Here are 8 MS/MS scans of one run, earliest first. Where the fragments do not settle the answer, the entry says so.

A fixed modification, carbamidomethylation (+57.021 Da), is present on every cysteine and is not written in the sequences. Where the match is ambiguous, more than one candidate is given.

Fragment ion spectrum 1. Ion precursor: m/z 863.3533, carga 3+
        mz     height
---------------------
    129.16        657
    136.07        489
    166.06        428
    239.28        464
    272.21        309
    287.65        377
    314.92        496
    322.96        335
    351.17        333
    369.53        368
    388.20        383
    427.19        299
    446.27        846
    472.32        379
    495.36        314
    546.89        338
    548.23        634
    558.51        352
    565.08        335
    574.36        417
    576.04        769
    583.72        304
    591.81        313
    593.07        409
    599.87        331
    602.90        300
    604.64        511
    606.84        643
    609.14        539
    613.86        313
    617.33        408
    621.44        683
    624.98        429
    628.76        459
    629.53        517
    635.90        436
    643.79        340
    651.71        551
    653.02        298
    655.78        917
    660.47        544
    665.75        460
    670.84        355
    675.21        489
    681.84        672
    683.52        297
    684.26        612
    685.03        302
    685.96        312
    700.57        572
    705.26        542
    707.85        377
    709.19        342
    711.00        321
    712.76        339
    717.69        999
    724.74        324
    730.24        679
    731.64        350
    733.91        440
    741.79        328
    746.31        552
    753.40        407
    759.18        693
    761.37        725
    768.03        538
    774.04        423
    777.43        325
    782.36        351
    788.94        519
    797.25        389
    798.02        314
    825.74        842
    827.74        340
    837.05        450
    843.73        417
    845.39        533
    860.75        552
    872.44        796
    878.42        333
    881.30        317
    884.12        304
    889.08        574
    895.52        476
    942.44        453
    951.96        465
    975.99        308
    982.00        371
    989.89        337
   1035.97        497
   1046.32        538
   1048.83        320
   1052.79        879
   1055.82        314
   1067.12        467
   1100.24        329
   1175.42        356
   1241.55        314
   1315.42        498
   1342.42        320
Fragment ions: 446.27 -> y3; 660.47 -> y11 2+; 724.74 -> y12 2+; 860.75 -> y15 2+; 683.52 -> b6-H2O
Assignment: QKENSNS[+79.9663]PSSEGNEEDEAEDRR isolated at M+1, 0.75

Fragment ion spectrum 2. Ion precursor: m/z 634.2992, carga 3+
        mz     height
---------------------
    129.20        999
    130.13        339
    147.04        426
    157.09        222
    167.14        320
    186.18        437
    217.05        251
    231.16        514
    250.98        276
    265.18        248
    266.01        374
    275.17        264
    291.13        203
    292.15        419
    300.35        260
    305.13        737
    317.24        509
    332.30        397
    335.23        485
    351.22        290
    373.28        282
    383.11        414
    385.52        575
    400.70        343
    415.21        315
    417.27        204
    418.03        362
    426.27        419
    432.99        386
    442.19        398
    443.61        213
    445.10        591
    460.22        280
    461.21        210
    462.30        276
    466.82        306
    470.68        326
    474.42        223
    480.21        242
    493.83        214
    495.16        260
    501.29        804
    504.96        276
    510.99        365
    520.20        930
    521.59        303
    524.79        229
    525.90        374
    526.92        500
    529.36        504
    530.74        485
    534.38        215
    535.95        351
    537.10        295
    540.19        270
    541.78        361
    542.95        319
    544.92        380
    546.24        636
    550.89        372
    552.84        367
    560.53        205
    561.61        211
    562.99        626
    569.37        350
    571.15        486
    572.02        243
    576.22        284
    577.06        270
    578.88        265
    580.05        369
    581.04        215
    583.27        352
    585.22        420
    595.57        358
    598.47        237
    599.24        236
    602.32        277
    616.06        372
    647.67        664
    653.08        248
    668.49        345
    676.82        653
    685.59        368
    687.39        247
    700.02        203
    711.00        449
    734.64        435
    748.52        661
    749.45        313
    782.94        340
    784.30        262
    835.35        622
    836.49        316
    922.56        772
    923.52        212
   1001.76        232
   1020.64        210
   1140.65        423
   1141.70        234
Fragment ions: 147.04 -> y1; 275.17 -> y2; 332.30 -> y3; 445.10 -> y4; 546.24 -> y5; 748.52 -> y7; 835.35 -> y8; 922.56 -> y9; 734.64 -> y14 2+; 266.01 -> b2; 432.99 -> b3; 265.18 -> b5-H3PO4 2+; 217.05 -> b3 2+ or b4-H3PO4 2+; 749.45 -> y7 iso1; 836.49 -> y8 iso1; 923.52 -> y9 iso1
Assignment: KHS[+79.9663]PPSS[+79.9663]PSSTTTLGKK isolated at M+1, 0.80; alternatively KHS[+79.9663]PPS[+79.9663]SPSSTTTLGKK isolated at M+1, 0.05; alternatively KHS[+79.9663]PPSSPS[+79.9663]STTTLGKK isolated at M+1, 0.05

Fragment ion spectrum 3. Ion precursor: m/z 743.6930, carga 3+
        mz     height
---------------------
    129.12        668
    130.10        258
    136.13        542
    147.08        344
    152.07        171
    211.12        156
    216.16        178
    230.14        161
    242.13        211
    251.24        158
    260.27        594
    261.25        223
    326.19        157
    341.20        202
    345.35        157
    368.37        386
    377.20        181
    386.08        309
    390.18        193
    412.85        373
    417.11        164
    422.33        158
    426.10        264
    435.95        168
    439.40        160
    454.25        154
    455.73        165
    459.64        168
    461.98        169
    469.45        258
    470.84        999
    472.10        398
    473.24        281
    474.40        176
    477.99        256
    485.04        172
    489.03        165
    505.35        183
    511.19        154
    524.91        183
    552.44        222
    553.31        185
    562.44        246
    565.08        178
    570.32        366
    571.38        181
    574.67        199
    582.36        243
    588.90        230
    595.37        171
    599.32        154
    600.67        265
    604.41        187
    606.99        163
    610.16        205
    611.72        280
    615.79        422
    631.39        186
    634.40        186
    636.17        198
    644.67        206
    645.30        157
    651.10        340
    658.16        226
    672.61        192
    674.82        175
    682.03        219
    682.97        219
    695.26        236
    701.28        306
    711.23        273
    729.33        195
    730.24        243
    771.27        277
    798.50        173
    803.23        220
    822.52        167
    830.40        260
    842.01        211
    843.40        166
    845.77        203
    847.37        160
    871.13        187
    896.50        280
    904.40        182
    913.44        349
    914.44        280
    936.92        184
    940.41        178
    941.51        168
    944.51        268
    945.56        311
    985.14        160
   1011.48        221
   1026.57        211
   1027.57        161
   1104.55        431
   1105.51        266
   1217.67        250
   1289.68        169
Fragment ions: 147.08 -> y1; 260.27 -> y2; 472.10 -> y4; 729.33 -> y6; 944.51 -> y8; 1104.55 -> y9; 1217.67 -> y10; 940.41 -> b9; 470.84 -> b9 2+; 1011.48 -> b10; 985.14 -> b18 2+; 129.12 -> y1-H2O; 582.36 -> y5-H2O; 211.12 -> b2-NH3; 570.32 -> b6-H3PO4; 386.08 -> b8-H3PO4 2+; 913.44 -> b10-H3PO4; 1026.57 -> b11-H3PO4; 651.10 -> b13-H3PO4 2+; 701.28 -> b14-H3PO4 2+; 830.40 -> y7 or y15 2+; 571.38 -> b6-H3PO4 iso1; 1027.57 -> b11-H3PO4 iso1; 1105.51 -> y9 iso1
Assignment: ARSS[+79.9663]SVSNAALCNTEKPDLK isolated at M+1, 0.35; alternatively ARSSSVS[+79.9663]NAALCNTEKPDLK isolated at M+1, 0.30; alternatively ARS[+79.9663]SSVSNAALCNTEKPDLK isolated at M+1, 0.25; alternatively ARSSS[+79.9663]VSNAALCNTEKPDLK isolated at M+1, 0.10

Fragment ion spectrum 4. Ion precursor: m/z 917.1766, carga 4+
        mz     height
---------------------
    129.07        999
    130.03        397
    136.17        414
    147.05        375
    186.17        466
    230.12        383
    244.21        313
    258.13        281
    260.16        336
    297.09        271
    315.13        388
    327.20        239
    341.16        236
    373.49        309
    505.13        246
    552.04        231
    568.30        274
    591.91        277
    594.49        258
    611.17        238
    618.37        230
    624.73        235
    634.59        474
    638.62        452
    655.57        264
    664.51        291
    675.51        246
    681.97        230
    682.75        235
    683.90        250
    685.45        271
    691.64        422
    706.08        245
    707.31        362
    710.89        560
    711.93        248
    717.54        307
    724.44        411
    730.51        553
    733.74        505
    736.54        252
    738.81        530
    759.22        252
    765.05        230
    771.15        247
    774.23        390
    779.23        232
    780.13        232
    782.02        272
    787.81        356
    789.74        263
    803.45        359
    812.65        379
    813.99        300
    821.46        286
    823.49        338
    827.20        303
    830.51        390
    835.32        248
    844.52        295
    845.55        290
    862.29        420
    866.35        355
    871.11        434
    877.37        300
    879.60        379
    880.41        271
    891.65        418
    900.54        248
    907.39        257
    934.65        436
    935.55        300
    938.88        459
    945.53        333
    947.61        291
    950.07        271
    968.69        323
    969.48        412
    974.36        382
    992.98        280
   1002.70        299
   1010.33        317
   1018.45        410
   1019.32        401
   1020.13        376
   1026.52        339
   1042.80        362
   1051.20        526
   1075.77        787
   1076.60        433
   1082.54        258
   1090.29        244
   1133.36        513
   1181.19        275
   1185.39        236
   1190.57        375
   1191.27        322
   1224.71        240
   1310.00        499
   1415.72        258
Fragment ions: 147.05 -> y1; 260.16 -> y2; 373.49 -> y3; 945.53 -> y8; 877.37 -> y15 2+; 934.65 -> y16 2+; 186.17 -> b2; 315.13 -> b3; 244.21 -> b5 2+; 730.51 -> b7; 844.52 -> b8; 823.49 -> b22 3+; 129.07 -> y1-H2O; 685.45 -> y6-H2O; 297.09 -> b3-H2O; 947.61 -> b17-H2O 2+; 1185.39 -> b22-H3PO4 2+; 907.39 -> b17-H3PO4 2+ or b24 3+; 1018.45 -> y17 2+ or y18-H3PO4 2+
Assignment: GKETAQDNSQENDNVS[+79.9663]NEGTRLHDNQQTTILK isolated at M+1, 0.75; alternatively GKETAQDNS[+79.9663]QENDNVSNEGTRLHDNQQTTILK isolated at M+1, 0.10

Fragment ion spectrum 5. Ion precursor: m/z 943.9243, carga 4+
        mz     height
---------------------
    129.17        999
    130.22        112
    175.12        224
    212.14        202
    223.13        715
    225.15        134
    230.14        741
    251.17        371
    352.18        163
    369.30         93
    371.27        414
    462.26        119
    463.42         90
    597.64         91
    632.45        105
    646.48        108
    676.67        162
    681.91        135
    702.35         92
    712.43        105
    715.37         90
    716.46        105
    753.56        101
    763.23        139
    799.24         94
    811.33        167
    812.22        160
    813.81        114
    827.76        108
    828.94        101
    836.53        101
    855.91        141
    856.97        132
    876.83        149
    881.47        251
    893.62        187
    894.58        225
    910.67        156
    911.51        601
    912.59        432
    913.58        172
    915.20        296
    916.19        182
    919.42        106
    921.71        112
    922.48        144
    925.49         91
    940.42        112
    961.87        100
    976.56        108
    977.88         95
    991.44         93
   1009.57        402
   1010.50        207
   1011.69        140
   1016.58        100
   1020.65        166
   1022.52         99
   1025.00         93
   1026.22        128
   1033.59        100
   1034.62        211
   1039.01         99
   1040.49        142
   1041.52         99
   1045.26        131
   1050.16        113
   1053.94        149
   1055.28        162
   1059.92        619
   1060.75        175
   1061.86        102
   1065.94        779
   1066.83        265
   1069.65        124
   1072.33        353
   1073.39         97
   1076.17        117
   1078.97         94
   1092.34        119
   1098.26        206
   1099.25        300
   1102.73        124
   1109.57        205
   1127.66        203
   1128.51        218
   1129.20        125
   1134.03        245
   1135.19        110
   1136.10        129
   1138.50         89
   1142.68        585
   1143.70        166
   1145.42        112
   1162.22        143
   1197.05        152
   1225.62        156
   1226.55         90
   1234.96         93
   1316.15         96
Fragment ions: 175.12 -> y1; 371.27 -> y3; 712.43 -> y6; 1009.57 -> y9; 1138.50 -> y10; 1225.62 -> y11; 925.49 -> y17 2+; 1065.94 -> y29 3+; 251.17 -> b2; 352.18 -> b3; 1109.57 -> b10; 1076.17 -> b19 2+; 1162.22 -> b21 2+; 911.51 -> y9-H3PO4; 1127.66 -> y11-H3PO4; 462.26 -> b4-H2O; 223.13 -> a2; 919.42 -> p-H3PO4 4+; 912.59 -> y9-H3PO4 iso1; 1010.50 -> y9 iso1; 1226.55 -> y11 iso1
Assignment: SYTKPTSTENRNGDENQLDGDSHSEPSLSSS[+79.9663]PVR isolated at M+1, 0.65; alternatively SYTKPTSTENRNGDENQLDGDSHSEPSLSS[+79.9663]SPVR isolated at M+1, 0.15; alternatively SYTKPTSTENRNGDENQLDGDSHSEPSLS[+79.9663]SSPVR isolated at M+1, 0.10; alternatively SYTKPTSTENRNGDENQLDGDSHSEPS[+79.9663]LSSSPVR isolated at M+1, 0.05

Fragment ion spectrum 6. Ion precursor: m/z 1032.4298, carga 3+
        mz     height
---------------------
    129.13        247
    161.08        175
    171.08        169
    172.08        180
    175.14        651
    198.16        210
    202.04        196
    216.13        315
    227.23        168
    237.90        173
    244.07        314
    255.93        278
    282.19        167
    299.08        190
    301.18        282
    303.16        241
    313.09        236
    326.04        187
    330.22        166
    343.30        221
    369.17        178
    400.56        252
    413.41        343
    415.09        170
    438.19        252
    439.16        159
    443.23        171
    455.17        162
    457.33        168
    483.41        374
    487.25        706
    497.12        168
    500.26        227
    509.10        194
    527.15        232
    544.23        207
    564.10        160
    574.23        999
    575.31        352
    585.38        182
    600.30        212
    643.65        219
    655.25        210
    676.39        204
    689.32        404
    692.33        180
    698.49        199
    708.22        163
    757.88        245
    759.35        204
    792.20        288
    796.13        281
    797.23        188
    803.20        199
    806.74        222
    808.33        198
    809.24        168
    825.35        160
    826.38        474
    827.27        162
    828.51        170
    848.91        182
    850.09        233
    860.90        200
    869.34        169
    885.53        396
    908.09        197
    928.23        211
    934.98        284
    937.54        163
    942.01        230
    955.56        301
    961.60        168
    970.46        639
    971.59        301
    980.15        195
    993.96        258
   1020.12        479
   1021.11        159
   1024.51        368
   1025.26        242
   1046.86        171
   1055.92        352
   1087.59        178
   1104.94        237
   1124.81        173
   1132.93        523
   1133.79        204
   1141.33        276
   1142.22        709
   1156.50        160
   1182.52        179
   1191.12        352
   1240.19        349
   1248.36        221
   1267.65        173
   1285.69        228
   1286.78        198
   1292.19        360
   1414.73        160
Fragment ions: 175.14 -> y1; 303.16 -> y2; 487.25 -> y4; 244.07 -> y4 2+; 574.23 -> y5; 689.32 -> y6; 826.38 -> y7; 955.56 -> y8; 692.33 -> y11 2+; 850.09 -> y14 2+; 869.34 -> b8; 808.33 -> y7-H2O; 1024.51 -> y9-H3PO4; 171.08 -> b2-H3PO4; 299.08 -> b3-H3PO4; 575.31 -> y5 iso1; 827.27 -> y7 iso1
Assignment: TS[+79.9663]QSNVGDAVGNADSVEFNS[+79.9663]EHDSPSKR isolated at M+1, 0.50; alternatively TSQS[+79.9663]NVGDAVGNADSVEFNS[+79.9663]EHDSPSKR isolated at M+1, 0.20; alternatively TSQSNVGDAVGNADS[+79.9663]VEFNS[+79.9663]EHDSPSKR isolated at M+1, 0.10; alternatively T[+79.9663]SQSNVGDAVGNADSVEFNS[+79.9663]EHDSPSKR isolated at M+1, 0.10

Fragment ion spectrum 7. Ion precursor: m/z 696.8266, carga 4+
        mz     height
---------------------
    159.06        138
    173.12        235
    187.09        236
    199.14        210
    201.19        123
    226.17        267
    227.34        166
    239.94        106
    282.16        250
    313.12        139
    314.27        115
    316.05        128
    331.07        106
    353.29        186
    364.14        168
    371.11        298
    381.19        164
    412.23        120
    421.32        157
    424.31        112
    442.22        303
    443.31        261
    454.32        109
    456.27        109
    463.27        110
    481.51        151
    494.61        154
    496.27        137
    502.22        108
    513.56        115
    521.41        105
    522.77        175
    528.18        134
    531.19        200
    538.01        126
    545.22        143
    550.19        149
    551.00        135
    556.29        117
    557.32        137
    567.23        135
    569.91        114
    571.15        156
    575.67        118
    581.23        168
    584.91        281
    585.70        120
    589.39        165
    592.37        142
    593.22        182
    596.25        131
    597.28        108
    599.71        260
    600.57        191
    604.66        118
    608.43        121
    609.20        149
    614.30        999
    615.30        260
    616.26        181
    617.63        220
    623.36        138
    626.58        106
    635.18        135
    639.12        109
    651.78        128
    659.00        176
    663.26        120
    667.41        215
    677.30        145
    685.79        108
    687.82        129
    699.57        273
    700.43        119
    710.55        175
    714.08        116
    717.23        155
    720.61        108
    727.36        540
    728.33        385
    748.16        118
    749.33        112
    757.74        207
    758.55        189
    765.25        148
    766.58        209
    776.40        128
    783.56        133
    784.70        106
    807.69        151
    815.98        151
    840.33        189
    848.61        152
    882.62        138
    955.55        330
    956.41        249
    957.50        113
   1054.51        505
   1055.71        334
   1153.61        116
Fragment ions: 371.11 -> y3; 442.22 -> y4; 557.32 -> y5; 614.30 -> y6; 727.36 -> y7; 955.55 -> y9; 1054.51 -> y10; 1153.61 -> y11; 187.09 -> b2; 765.25 -> b13 2+; 815.98 -> b14 2+; 596.25 -> y6-H2O; 282.16 -> b3-H2O; 456.27 -> b5-H3PO4; 659.00 -> b12-H3PO4 2+; 159.06 -> a2; 615.30 -> y6 iso1; 956.41 -> y9 iso1; 1055.71 -> y10 iso1
Assignment: VSLSS[+79.9663]PKS[+79.9663]PQENDTVVDILGDAHSK isolated at M+1, 0.70; alternatively VSLS[+79.9663]SPKS[+79.9663]PQENDTVVDILGDAHSK isolated at M+1, 0.20

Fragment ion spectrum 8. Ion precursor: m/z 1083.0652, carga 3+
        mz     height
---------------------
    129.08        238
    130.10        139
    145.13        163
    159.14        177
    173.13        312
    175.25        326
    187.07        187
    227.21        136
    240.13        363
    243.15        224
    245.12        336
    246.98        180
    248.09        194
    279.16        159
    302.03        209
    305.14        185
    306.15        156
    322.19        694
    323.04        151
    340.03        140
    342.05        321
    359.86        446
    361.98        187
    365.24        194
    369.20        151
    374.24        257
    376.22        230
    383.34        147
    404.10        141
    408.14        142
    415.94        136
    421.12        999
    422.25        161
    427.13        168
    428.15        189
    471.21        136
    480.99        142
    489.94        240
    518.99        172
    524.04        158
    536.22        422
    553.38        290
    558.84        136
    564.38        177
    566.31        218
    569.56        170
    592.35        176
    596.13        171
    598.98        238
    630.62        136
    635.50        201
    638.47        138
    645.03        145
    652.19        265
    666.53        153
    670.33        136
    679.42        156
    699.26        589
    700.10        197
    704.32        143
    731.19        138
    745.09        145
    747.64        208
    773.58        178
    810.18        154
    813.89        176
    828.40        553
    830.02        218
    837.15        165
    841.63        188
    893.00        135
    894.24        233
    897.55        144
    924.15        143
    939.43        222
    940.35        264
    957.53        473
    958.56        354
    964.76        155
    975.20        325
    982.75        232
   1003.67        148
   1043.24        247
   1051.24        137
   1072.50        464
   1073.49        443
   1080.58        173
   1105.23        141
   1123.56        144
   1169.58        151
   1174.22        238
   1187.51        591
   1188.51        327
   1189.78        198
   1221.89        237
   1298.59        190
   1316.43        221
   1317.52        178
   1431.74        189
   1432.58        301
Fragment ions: 175.25 -> y1; 322.19 -> y2; 421.12 -> y3; 536.22 -> y4; 699.26 -> y5; 828.40 -> y6; 957.53 -> y7; 1072.50 -> y8; 1187.51 -> y9; 1316.43 -> y10; 1431.74 -> y11; 524.04 -> b5; 305.14 -> y2-NH3; 240.13 -> b3-H3PO4; 369.20 -> b4-H3PO4; 670.33 -> b7-H3PO4; 939.43 -> b9 or y7-H2O; 422.25 -> y3 iso1; 700.10 -> y5 iso1; 958.56 -> y7 iso1; 1188.51 -> y9 iso1; 1317.52 -> y10 iso1
Assignment: GS[+79.9663]LEGEDNGNSDGADGEMDEDDEEYDVFR isolated at M+1, 0.65; alternatively GSLEGEDNGNS[+79.9663]DGADGEMDEDDEEYDVFR isolated at M+1, 0.35

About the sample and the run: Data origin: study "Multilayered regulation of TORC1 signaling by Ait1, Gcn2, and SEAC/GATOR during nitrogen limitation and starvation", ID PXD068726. The sample material stems from Saccharomyces cerevisiae. The study examines how the TORC1 regulators Ait1, Gcn2 and SEAC/GATOR tune TORC1 signalling in budding yeast as cells shift from glutamine to proline medium and then to complete nitrogen starvation. Phosphoproteomics, with total protein measured from the enrichment flow-through, is compared across mutant strains and nitrogen conditions. Proteins reduced/alkylated (TCEP, iodoacetamide), digested with LysC then trypsin, C18 desalted, phosphopeptides enriched with Ti(IV)-IMAC (flow-through kept for total protein); label-free LC-MS/MS on Orbitrap Fusion Lumos. The proteins underwent trypsin digestion. What were the spectra measured on? Orbitrap Fusion Lumos. Expect fragment mass errors of up to 0.5 m/z.